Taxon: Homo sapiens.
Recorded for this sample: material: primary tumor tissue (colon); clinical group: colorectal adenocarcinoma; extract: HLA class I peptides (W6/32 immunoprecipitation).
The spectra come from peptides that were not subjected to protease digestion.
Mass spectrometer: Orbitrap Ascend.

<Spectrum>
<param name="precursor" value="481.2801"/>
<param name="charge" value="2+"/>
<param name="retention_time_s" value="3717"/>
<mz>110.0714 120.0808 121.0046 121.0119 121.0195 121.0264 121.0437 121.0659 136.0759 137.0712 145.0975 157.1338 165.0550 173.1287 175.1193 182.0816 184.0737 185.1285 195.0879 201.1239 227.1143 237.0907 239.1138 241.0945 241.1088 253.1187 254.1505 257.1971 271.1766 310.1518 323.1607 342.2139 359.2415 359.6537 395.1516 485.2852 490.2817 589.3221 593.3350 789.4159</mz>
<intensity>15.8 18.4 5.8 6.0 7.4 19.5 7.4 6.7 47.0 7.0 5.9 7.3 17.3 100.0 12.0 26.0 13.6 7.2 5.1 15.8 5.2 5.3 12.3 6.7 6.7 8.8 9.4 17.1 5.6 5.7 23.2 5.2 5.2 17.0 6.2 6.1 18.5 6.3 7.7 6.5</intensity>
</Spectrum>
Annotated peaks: a2 (173.1287), y4 (490.2817), b2 (201.1239), y1 (175.1193), b3-H2O (254.1505), y2-NH3 (271.1766), y3 (359.2415), y3-NH3 (342.2139)
Best candidate: TVATVMALR [98%]
Modifications: none
Elemental formula: C41H76N12O12S
Explained intensity: 32%
Cleavages seen: 4 of 8
Source protein: Alanine--tRNA ligase, cytoplasmic (AARS1, P49588)
Residues: 502-510
Species: Homo sapiens
Stretches of unproven order: T1-V2, A3-V5, A7-L8